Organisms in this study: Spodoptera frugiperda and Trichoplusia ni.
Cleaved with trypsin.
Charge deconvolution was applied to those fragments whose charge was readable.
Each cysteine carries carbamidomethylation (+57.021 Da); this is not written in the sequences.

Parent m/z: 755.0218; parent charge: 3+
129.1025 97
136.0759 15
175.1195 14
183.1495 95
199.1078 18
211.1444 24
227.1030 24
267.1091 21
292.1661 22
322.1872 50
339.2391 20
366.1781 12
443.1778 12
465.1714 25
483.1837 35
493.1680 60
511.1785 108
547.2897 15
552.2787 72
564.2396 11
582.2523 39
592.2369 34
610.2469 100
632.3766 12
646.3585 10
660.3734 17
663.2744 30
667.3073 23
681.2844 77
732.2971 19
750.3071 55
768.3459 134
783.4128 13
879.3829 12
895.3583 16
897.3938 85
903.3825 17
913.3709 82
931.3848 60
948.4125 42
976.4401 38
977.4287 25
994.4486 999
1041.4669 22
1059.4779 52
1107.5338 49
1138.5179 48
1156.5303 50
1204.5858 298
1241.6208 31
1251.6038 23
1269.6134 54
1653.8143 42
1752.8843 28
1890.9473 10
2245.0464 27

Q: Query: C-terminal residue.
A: The residue is arginine (R).

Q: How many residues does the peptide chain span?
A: Its length is 19 residues.

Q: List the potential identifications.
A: EDEHVASYKPIPETDTEFR (near certain, 99%)

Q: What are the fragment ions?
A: 136.0759 [immonium Y], 175.1195 [y1], 183.1495 [PI-CO internal], 199.1078 [PE-CO internal], 211.1444 [PI internal], 227.1030 [PE internal], 267.1091 [EH internal], 292.1661 [YK internal], 322.1872 [y2], 339.2391 [KPI internal], 366.1781 [EHV internal], 443.1778 [PETD internal], 483.1837 [a4], 493.1680 [b4-H2O], 511.1785 [b4], 552.2787 [y4], 582.2523 [a5], 592.2369 [b5-H2O], 610.2469 [b5], 663.2744 [b6-H2O], 667.3073 [y5], 681.2844 [b6], 750.3071 [b7-H2O], 879.3829 [y7-H2O], 897.3938 [y7], 903.3825 [a8], 913.3709 [b8-H2O], 931.3848 [b8], 976.4401 [y8-H2O], 977.4287 [y8-NH3], 994.4486 [y8], 1041.4669 [b9-H2O], 1059.4779 [b9], 1107.5338 [y9], 1138.5179 [b10-H2O], 1156.5303 [b10], 1204.5858 [y10], 1241.6208 [a11], 1251.6038 [b11-H2O], 1269.6134 [b11], 1653.8143 [y14], 1752.8843 [y15]

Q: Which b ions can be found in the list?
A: b4, b5, b6, b8, b9, b10 and b11.

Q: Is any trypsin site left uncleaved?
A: The peptide contains none.

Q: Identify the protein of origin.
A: alpha-glucosidase (LOC113492491, A0A7E5VBV1, Trichoplusia ni), residues 18 to 36.

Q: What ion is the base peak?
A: m/z 994.4486 is identified as y8, representing the last 8 residues (PETDTEFR), charge 1+.